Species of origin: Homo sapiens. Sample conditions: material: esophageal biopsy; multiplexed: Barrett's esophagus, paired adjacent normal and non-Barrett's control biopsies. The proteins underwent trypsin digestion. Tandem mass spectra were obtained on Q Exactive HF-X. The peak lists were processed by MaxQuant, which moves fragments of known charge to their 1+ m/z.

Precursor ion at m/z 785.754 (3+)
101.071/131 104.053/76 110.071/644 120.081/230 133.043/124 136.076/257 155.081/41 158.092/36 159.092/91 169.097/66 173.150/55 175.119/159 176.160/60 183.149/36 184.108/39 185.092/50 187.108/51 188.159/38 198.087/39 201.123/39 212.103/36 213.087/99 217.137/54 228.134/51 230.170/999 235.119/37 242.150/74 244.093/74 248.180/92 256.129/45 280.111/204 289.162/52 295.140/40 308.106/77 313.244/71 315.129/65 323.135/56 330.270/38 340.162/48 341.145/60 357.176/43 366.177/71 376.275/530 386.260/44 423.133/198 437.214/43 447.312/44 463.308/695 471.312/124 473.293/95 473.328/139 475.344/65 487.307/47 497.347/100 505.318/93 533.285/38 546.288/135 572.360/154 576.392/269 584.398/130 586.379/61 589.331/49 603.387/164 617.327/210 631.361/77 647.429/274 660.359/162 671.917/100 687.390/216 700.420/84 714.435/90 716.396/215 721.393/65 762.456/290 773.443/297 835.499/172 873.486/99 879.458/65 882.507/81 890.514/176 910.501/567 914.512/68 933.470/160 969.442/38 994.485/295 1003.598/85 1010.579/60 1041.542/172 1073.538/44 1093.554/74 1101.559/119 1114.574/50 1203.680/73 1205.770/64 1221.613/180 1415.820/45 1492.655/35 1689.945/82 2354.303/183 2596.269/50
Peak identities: y1 +K[TMT6plex] 376.275, y2 +S 463.308, y3 +I 576.392, y4 +A 647.429, y5 +D 762.456, y6 +Q 890.514, y7 +L 1003.598, b2 +C[Carbamidomethyl]F 308.106, b3 +D 423.133, b5 +VK[TMT6plex] 879.458, b6 +D 994.485, b7 +V 1093.554, b8 +Q 1221.613, y6-17 873.486, a1 133.043, a2 280.111, QDA internal 315.129, LQD internal 357.176, DVK[TMT6plex] internal 572.360, DVK[TMT6plex]D internal 687.390, K[TMT6plex]DVQ internal 700.420, imm. Q 101.071, imm. M 104.053, imm. F 120.081, cleaved tag 230.170
Peptide: C[Carbamidomethyl]FDVK[TMT6plex]DVQMLQDAISK[TMT6plex] (confident)
Modifications: carbamidomethylation on C1, a TMT 6/10/11-plex tag on K5 and a TMT 6/10/11-plex tag on K16
Formula: C97[13C]8H173N23[15N]2O31S2
Bonds covered: 13 of 15
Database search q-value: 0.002
Protein match: Hsp90 co-chaperone Cdc37 (CDC37, Q16543)
Organism: Homo sapiens
Observed mass: 2354.240 Da
Residues whose order the peaks leave open: C1-F2, V4-K5